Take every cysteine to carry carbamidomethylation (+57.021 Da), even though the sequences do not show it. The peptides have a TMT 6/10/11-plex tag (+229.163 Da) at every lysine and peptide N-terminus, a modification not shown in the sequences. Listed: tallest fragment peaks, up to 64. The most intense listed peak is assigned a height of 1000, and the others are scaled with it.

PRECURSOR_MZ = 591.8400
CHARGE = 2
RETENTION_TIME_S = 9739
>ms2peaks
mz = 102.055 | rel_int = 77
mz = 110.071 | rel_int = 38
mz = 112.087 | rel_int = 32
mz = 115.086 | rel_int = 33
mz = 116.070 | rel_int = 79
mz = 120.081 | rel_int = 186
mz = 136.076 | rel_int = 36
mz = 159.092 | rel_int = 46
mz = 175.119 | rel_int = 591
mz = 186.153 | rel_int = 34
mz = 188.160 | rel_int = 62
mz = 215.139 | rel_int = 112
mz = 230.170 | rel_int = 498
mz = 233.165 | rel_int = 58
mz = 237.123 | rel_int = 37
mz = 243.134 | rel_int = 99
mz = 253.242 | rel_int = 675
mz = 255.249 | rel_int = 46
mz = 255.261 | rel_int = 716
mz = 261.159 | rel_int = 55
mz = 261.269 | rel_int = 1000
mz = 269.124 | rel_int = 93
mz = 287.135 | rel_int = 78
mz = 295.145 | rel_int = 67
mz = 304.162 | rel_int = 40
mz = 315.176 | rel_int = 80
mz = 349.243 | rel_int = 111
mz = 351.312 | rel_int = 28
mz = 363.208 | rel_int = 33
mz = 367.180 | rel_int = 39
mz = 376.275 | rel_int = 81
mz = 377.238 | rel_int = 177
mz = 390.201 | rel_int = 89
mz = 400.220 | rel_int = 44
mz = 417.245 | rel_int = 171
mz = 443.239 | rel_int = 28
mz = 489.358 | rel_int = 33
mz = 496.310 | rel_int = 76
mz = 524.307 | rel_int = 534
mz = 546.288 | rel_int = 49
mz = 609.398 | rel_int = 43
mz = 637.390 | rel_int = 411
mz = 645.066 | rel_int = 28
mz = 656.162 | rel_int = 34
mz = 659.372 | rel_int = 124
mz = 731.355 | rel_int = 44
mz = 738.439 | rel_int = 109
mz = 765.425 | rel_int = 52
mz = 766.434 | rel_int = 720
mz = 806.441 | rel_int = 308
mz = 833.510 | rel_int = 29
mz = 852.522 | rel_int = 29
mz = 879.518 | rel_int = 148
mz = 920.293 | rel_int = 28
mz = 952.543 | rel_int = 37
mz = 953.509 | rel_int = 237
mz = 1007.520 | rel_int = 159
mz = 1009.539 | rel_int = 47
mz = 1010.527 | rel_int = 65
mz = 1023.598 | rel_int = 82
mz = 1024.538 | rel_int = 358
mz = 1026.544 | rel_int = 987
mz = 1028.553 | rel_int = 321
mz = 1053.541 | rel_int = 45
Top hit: FFLELER
Confidence: firm
Molecular formula: C54[13C]4H88N11[15N]O14
Theoretical neutral mass: 1181.6647 Da
Precursor mass error: +0.6 ppm
Cleavages seen: 6 of 6
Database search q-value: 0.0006
From protein: Dynein heavy chain, axonemal (MGAL_10B002920, A0A8B6BVQ6)
Location: 2538-2544
Organism: Mytilus galloprovincialis
Measured neutral mass: 1181.665 Da
Order not shown by the fragments: none
Peak labels:
y1: 175.119
y2: 304.162
y3: 417.245
y4: 546.288
y5: 659.372
y6: 806.441
b1: 377.238
b2: 524.307
b3: 637.390
b4: 766.434
b5: 879.518
y2-NH3: 287.135
y3-NH3: 400.220
a1: 349.243
a2: 496.310
a3: 609.398
a4: 738.439
int. FLE: 390.201
E immonium: 102.055
R-NH3 immonium: 112.087
F immonium: 120.081
cleaved tag: 230.170

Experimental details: Sample origin: Mytilus galloprovincialis. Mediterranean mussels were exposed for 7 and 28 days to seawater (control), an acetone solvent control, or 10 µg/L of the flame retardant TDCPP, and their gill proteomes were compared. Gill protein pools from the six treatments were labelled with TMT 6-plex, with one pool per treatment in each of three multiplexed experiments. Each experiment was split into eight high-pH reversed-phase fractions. Sample conditions: run type: fraction series; material: gills; mixed conditions: control, solvent control (acetone) and TDCPP 10 µg/L at 7 and 28 days; extract: high pH reversed-phase peptide fraction; fraction: fraction 6. The proteins underwent trypsin digestion. The measurements were made on LTQ Orbitrap Elite.